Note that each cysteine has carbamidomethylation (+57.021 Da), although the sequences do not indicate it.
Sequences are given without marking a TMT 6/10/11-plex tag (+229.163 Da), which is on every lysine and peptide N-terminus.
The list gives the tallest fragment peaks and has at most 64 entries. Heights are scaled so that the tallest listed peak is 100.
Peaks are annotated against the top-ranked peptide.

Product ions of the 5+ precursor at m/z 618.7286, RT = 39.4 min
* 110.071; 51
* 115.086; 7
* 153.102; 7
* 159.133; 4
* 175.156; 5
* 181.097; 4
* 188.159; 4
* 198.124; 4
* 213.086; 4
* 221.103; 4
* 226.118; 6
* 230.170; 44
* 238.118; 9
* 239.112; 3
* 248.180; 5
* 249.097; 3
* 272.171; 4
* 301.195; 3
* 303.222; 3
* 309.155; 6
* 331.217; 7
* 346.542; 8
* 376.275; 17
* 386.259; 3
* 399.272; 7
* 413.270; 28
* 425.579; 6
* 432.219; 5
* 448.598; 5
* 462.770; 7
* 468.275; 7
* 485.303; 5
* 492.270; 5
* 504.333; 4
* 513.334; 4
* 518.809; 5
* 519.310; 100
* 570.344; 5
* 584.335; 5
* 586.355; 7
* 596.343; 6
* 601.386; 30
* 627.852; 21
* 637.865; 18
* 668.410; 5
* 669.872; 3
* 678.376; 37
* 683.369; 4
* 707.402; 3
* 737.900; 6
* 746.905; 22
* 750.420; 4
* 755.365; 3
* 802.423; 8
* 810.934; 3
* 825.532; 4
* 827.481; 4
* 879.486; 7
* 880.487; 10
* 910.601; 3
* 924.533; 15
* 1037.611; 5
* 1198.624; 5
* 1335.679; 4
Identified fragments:
376.275: y1 +K
504.333: y2 +Q
601.386: y3 +P
301.195: y3^2+
827.481: y5 +PE
924.533: y6 +P
462.770: y6^2+
584.335: y8^2+ +SR
627.852: y9^2+ +S
678.376: y10^2+ +T
746.905: y11^2+ +H
810.934: y12^2+ +Q
331.217: b1 +T
468.275: b2 +H
825.532: b3 +K
413.270: b3^2+
1037.611: b5 +PD
519.310: b5^2+
346.542: b5^3+
596.343: b7^2+ +PG
737.900: y11-H2O^2+
802.423: y12-NH3^2+
637.865: b8-H3PO4^2+
750.420: b10-H3PO4^2+
303.222: a1
198.124: int. PQ-CO
213.086: int. PD
221.103: int. HT-H2O
226.118: int. PQ
239.112: int. HT
432.219: int. TSSR
570.344: int. KPD
707.402: int. HKPD
110.071: imm. H
230.170: tag ion
Match: THKPDPGT(+79.97)PQHTSSRPPEPQK
Confidence: near certain
Intensity explained: 77%
Bonds covered: 15 of 20
Protein's organism: Homo sapiens
Observed mass: 3088.607 Da

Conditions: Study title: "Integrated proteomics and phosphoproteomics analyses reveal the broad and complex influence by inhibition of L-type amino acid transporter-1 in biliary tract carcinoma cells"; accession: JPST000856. The biological source of the sample is Homo sapiens. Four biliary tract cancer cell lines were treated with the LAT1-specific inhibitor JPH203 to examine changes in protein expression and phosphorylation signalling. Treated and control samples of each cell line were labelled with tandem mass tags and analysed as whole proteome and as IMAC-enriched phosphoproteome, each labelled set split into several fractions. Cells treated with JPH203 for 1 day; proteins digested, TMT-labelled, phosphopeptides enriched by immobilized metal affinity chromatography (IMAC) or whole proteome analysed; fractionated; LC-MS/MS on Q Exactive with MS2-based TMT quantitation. Sample conditions: strain: KKU-213; material: biliary tract cancer cells; extract: IMAC phosphopeptide enrichment. Digest: trypsin. Data acquired on Q Exactive.